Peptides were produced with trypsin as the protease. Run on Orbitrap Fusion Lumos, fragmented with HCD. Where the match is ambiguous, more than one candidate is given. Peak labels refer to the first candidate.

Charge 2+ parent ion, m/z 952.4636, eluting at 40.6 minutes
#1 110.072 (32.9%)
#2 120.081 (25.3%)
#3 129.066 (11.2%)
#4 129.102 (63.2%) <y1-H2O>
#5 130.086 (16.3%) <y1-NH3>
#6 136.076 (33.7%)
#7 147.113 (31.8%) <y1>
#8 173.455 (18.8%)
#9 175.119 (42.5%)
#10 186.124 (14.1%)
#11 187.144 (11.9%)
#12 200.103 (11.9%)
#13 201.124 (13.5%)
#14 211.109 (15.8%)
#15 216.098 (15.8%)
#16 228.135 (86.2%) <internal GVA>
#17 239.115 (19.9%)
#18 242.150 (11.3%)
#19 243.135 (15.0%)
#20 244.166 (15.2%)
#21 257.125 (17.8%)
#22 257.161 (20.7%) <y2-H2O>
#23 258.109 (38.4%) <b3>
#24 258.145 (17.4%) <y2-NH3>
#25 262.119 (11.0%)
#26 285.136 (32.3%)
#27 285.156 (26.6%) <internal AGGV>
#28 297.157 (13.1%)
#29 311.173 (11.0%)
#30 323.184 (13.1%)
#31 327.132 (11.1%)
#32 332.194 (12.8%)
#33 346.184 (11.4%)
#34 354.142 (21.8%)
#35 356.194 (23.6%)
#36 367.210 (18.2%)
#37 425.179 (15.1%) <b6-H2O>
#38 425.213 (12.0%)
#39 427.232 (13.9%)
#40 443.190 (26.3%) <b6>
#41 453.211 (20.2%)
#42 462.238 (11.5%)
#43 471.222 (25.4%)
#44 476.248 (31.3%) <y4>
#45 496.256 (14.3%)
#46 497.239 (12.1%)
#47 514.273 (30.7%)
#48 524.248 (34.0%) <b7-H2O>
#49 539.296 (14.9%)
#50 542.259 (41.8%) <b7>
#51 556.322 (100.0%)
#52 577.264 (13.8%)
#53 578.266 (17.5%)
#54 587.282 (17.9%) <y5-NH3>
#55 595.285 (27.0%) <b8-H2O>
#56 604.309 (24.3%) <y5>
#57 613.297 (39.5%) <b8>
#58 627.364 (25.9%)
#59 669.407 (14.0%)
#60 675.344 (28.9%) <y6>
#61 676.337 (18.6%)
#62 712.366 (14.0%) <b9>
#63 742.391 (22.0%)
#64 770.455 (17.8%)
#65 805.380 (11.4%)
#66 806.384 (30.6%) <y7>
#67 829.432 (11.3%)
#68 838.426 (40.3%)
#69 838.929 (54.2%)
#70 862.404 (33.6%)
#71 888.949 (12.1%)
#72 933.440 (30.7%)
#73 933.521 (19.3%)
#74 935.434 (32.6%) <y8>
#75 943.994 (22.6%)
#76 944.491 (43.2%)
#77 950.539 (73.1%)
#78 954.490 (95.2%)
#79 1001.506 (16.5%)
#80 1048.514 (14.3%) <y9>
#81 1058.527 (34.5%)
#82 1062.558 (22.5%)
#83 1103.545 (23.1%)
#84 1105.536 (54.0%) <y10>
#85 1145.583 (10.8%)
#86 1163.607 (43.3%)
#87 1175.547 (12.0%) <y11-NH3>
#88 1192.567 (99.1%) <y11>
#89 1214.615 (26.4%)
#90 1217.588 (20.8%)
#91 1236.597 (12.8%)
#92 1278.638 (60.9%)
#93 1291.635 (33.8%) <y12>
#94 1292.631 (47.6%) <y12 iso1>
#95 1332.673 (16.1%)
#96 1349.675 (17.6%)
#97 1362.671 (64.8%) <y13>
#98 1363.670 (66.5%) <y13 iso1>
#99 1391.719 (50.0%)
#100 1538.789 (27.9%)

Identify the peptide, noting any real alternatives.
AAN(deam)AGGVAVSGLEMAQNSQK (high, 95%)

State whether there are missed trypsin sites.
No missed sites.

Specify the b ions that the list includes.
b3, b6, b7, b8 and b9.